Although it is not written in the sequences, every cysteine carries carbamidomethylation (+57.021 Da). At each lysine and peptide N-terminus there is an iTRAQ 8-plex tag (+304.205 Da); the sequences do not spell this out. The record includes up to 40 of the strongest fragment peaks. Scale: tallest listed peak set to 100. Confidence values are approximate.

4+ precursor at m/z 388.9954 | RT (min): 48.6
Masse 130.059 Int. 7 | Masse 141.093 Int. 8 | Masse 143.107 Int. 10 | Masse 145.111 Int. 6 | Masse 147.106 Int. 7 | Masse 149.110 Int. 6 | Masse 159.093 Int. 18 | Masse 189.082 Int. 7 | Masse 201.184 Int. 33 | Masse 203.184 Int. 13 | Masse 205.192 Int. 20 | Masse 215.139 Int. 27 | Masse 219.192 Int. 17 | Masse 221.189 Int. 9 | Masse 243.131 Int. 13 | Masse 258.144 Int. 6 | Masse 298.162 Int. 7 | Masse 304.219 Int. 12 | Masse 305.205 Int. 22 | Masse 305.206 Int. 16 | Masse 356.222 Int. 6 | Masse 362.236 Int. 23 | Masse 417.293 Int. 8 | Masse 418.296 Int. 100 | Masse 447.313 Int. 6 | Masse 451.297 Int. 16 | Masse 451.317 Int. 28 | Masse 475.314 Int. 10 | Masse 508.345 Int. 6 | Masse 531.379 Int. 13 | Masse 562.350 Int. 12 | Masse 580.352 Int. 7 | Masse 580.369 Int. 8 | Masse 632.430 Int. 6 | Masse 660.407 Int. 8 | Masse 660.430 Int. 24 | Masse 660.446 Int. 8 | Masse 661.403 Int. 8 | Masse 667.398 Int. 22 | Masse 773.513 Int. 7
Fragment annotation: 451.32 y1 +K, 580.37 y2 +E, 667.40 y3 +S, 418.30 b1 +L, 531.38 b2 +I, 660.43 b3 +E, 773.51 b4 +I, 562.35 y2-H2O, 632.43 a3, 356.22 internal IEI
Ranked matches:
  LIEILSEK	secure
Molecular formula: C57[13C]14H125N15[15N]2O20; Theoretical neutral mass: 1551.9697 Da; Error: -11.1 ppm; Explained intensity: 38%; Source protein: Ribosome receptor lysine/proline rich domain-containing protein (RRBP1, A0ABI7VW53); Protein positions: 747-754; Measured neutral mass: 1551.952 Da

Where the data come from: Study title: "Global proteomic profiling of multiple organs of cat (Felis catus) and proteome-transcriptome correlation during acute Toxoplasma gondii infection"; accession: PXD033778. The sample was sourced from Felis catus. Sample details: time: 7 days post-infection. The peptides result from digestion with trypsin. The mass spectrometer used for acquisition was TripleTOF 5600.